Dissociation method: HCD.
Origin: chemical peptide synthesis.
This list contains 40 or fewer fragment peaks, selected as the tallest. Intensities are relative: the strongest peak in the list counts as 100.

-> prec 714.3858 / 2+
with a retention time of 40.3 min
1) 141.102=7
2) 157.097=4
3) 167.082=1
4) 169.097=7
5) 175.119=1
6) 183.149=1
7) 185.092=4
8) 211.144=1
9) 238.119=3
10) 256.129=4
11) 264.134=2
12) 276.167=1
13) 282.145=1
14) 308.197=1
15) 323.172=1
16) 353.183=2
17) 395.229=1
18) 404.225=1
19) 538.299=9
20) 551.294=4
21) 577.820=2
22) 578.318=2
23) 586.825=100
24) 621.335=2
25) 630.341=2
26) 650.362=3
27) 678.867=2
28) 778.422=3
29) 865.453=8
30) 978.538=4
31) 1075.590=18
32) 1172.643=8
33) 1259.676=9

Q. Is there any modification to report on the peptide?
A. No modifications to list.

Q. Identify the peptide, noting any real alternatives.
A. APSPPLSQVFQTR [secure]

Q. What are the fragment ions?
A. a2 141.102; internal PS-CO 157.097; internal PS-H2O 167.082; b2 169.097; y1 175.119; internal PL-CO 183.149; internal PS 185.092; internal PL 211.144; b3-H2O 238.119; b3 256.129; internal PSP-H2O 264.134; y2 276.167; internal PSP 282.145; internal PPL 308.197; b4 353.183; internal SPPL 395.229; y3 404.225; y9(2+) 538.299; y4 551.294; y10-H2O(2+) 577.820; y10-H2O(2+) isotope 578.318; y10(2+) 586.825; y11-H2O(2+) 621.335; y11(2+) 630.341; y12(2+) 678.867; y7 865.453; y8 978.538; y9 1075.590; y10 1172.643; y11 1259.676